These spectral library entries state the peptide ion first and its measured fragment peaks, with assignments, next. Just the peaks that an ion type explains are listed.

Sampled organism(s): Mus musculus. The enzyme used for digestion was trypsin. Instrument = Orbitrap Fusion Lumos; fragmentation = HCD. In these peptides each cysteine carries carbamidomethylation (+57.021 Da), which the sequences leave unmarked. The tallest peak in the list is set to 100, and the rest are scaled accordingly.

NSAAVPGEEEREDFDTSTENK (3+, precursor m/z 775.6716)
174.086	4	a2
202.081	21	b2
230.112	5	internal SAA
244.127	4	y2-NH3
245.123	3	a3
255.107	4	b3-H2O
256.091	4	b3-NH3
261.155	11	y2
273.118	23	b3
284.122	3	internal PGE
326.145	4	b4-H2O
327.128	6	b4-NH3
344.155	30	b4
372.186	5	y3-H2O
390.196	3	y3
443.223	5	b5
491.244	4	y4
578.274	3	y5
679.322	12	y6
893.367	6	y15++
932.890	7	y16-H2O++
933.387	17	y16-NH3++
941.414	6	y8
941.895	100	y16++
991.430	16	y17++
1026.946	13	y18++
1062.466	13	y19++
Match probability: 99%

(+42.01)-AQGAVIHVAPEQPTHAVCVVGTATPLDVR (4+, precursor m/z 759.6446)
242.112	11	b2
274.186	72	y2
299.133	16	b3
300.177	25	y5++
326.169	8	internal PLD
370.170	19	b4
469.238	15	b5
599.348	100	y5
700.394	58	y6
719.380	14	b7
771.431	31	y7
789.900	9	b15++
818.446	24	b8
825.418	17	b16++
872.476	17	y8
874.952	36	b17++
889.483	42	b9
911.488	40	y9-H2O
929.499	77	y9
954.967	71	b18++
1004.501	69	b19++
1010.556	14	y10-H2O
1028.565	9	y10
1054.034	24	b20++
1082.545	12	b21++
1124.063	12	b22-H2O++
1243.634	12	b12
Match probability: 99%

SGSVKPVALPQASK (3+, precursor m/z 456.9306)
129.101	17	y1-H2O
145.060	6	b2
147.112	4	y1
169.132	7	internal PV-CO
197.127	5	internal PV
198.122	4	internal PQ-CO
226.117	24	internal PQ
232.091	9	b3
234.143	7	y2
265.648	24	y5++
268.164	12	internal PVA
297.153	15	internal PQA
305.180	22	y3
313.149	7	b4-H2O
381.246	5	internal PVAL
384.186	8	internal PQAS
396.258	16	internal KPVA
416.211	8	y4-NH3
433.238	9	y4
459.253	5	b5
512.280	11	y5-H2O
530.290	100	y5
643.370	4	y6
655.374	11	b7
714.410	6	y7
726.409	33	b8
839.491	5	b9
910.528	10	y9
Match probability: 99%